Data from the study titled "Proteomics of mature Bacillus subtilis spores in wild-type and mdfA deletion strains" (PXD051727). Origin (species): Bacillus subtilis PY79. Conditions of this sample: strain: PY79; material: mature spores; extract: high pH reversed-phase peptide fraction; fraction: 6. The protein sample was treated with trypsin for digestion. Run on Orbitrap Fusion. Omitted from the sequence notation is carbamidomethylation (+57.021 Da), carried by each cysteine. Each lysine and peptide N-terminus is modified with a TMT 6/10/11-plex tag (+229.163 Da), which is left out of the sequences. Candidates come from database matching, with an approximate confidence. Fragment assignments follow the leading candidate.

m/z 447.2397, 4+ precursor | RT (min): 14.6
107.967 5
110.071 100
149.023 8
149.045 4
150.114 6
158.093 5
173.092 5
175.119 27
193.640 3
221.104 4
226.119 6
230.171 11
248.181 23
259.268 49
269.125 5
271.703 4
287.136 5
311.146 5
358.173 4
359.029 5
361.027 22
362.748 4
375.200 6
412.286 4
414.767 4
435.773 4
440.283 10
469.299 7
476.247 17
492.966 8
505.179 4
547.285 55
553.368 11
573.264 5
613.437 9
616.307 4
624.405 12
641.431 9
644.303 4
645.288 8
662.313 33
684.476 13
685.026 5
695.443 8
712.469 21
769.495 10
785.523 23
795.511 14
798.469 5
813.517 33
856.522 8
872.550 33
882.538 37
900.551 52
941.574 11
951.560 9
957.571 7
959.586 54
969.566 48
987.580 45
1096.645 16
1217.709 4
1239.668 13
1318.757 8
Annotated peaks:
| m/z | ion |
|---|---|
| 175.12 | y1 |
| 375.20 | y3 |
| 476.25 | y4 |
| 547.29 | y5 |
| 662.31 | y6 |
| 573.26 | y11++ |
| 193.64 | b1++ |
| 641.43 | b4 |
| 712.47 | b5 |
| 813.52 | b6 |
| 900.55 | b7 |
| 987.58 | b8 |
| 1239.67 | b10 |
| 158.09 | y1-NH3 |
| 287.14 | y2-NH3 |
| 358.17 | y3-NH3 |
| 644.30 | y6-H2O |
| 645.29 | y6-NH3 |
| 440.28 | b2-NH3 |
| 553.37 | b3-NH3 |
| 624.41 | b4-NH3 |
| 695.44 | b5-NH3 |
| 795.51 | b6-H2O |
| 882.54 | b7-H2O |
| 969.57 | b8-H2O |
| 613.44 | a4 |
| 684.48 | a5 |
| 785.52 | a6 |
| 872.55 | a7 |
| 959.59 | a8 |
| 173.09 | int AT |
| 110.07 | immonium H |
| 230.17 | tag ion |
Likeliest peptide: RALAATSSHN(deam)ATAER (confident, 99%)
Elemental formula: C70[13C]4H125N24[15N]O26
Matched intensity: 73%
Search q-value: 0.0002
Protein's organism: Bacillus subtilis
Neutral mass: 1784.930 Da
Residues whose order the peaks leave open: A2-A4, A13-E14